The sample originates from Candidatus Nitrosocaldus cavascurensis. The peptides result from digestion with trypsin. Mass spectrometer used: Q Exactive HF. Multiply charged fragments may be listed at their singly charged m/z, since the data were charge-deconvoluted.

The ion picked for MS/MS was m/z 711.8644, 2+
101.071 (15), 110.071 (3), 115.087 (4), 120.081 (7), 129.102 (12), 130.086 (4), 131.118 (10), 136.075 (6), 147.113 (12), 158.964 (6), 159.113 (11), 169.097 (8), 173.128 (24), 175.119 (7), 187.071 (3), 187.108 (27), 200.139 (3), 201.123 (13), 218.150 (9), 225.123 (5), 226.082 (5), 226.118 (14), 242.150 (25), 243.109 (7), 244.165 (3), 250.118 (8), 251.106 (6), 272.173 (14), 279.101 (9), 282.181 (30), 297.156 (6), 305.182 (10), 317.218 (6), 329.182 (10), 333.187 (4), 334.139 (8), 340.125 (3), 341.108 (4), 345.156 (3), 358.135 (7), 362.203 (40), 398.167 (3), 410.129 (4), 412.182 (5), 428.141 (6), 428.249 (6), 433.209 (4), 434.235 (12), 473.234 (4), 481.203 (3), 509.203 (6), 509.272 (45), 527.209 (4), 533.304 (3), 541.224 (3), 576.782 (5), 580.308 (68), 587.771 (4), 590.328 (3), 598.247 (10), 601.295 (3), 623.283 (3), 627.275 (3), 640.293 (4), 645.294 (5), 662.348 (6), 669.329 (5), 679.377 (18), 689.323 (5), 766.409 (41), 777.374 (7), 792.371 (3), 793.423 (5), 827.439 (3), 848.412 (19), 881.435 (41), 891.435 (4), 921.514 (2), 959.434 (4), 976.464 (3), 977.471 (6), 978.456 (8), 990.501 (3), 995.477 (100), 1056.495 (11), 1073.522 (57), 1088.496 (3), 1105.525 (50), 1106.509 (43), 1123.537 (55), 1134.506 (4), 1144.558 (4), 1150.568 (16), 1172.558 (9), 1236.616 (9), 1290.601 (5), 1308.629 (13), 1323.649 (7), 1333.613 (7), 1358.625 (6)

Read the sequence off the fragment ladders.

The precursor at m/z 711.8644 with charge 2+ has a neutral mass of 1421.714 Da.

Take water plus a proton (19.018) as the start and read the y series from the C-terminus:
y1 147.113: +128.095 = K
y2 218.150: +71.037 = A
y3 305.182: +87.032 = S
y4 362.203: +57.021 = G
y5 509.272: +147.069 = F
y6 580.308: +71.036 = A
y7 679.377: +99.069 = V
y8 766.409: +87.032 = S
y9 881.435: +115.026 = D
y10 995.477: +114.042 = N
y11 1123.537: +128.060 = Q
y12 1236.616: +113.079 = L/I
y13 1323.649: +87.033 = S
Delta mass, final y ion to intact peptide (MH+): 99.07 = V

b ions read from the N-terminal end; the starting point is a proton (1.007):
b2 187.108: +186.101 = a gap (could be S + V, in either order)
b4 428.249: +241.141 = a gap (could be L/I + Q, in either order)

So the match is VSIQNDSVAFGSAK, and its mass works out to 1421.715 Da. These steps cannot tell L from I.

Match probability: 99%
Fragment annotation: {"147.113": "y1+", "218.150": "y2+", "305.182": "y3+", "362.203": "y4+", "509.272": "y5+", "580.308": "y6+", "679.377": "y7+", "766.409": "y8+", "881.435": "y9+", "995.477": "y10+", "1123.537": "y11+", "1236.616": "y12+", "1323.649": "y13+", "187.108": "b2+", "428.249": "b4+", "129.102": "y1-H2O+", "130.086": "y1-NH3+", "200.139": "y2-H2O+", "201.123": "y2-NH3+", "662.348": "y7-NH3+", "977.471": "y10-H2O+", "978.456": "y10-NH3+", "1105.525": "y11-H2O+", "1106.509": "y11-NH3+", "169.097": "b2-H2O+", "282.181": "b3-H2O+", "640.293": "b6-NH3+", "159.113": "a2+", "242.150": "internal-IQ", "243.109": "internal-QN", "329.182": "internal-SIQ", "358.135": "internal-QND", "101.071": "Q immonium", "120.081": "F immonium"}